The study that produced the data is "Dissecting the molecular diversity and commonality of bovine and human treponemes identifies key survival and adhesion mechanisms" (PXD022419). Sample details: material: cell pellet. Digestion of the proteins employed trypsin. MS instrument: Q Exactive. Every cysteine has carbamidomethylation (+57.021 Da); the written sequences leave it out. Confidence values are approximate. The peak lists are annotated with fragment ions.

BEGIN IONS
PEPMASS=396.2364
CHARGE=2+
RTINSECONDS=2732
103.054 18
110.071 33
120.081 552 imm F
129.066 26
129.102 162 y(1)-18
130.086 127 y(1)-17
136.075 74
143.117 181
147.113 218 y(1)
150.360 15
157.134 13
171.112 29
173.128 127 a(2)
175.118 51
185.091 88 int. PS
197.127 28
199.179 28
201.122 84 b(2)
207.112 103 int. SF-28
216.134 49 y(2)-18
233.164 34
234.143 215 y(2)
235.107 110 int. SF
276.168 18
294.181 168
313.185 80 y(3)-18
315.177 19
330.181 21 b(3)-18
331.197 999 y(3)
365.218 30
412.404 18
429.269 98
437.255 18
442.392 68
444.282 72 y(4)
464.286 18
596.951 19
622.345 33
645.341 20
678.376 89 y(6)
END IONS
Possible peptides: {"ISFIPSK": "50%", "ISFLPSK": "50%"}
These differ only by I and L, which have the same mass.
Observed mass: 790.458 Da